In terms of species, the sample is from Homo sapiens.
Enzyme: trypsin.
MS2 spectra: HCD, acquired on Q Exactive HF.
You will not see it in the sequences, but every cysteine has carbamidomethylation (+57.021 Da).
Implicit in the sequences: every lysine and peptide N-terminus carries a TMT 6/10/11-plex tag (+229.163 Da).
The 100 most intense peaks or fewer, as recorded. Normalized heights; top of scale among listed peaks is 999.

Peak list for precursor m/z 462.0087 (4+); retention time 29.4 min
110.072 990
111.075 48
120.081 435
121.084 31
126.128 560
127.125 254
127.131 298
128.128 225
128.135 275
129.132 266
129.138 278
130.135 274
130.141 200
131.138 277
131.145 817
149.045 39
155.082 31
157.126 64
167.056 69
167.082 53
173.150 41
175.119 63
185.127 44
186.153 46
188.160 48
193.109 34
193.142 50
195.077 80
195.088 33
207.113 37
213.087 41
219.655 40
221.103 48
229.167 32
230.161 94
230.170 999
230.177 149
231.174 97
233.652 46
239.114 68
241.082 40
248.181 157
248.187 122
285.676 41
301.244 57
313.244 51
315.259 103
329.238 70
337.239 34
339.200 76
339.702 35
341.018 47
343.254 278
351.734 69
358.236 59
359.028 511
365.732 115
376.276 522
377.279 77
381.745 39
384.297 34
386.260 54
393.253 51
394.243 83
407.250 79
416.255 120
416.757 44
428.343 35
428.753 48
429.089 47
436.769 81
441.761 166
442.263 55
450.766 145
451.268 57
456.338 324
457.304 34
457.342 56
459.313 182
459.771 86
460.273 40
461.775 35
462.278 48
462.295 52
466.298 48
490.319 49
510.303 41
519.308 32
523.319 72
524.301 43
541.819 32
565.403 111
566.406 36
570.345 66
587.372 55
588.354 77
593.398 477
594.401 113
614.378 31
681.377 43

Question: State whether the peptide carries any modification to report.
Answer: Yes, this peptide has oxidation on M10.

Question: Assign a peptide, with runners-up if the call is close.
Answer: IIHHTSFQEM(ox)K
Est. probability: 0.99
Not ruled out: none close

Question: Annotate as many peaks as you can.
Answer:
- 110.072: immonium H
- 111.075: immonium H isotope
- 120.081: immonium F
- 121.084: immonium F isotope
- 126.128: reporter
- 127.125: reporter
- 127.131: reporter
- 128.128: reporter
- 128.135: reporter
- 129.132: reporter
- 129.138: reporter
- 130.135: reporter
- 130.141: reporter
- 131.138: reporter
- 131.145: reporter
- 221.103: HT-18 internal
- 230.170: intact tag
- 231.174: intact tag isotope
- 239.114: HT internal
- 315.259: a1
- 343.254: b1
- 365.732: b4(2+)
- 376.276: y1
- 377.279: y1 isotope
- 407.250: b5-18(2+)
- 416.255: b5(2+)
- 416.757: b5(2+) isotope
- 428.343: a2
- 450.766: b6-18(2+)
- 451.268: b6-18(2+) isotope
- 456.338: b2
- 457.342: b2 isotope
- 459.313: y2-64
- 459.771: b6(2+)
- 460.273: b6(2+) isotope
- 524.301: b7-18(2+)
- 565.403: a3
- 566.406: a3 isotope
- 588.354: y3-64
- 593.398: b3
- 594.401: b3 isotope

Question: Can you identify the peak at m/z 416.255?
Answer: The peak at m/z 416.255 is the ion b5(2+), which here means the first 5 residues (IIHHT), charge 2+.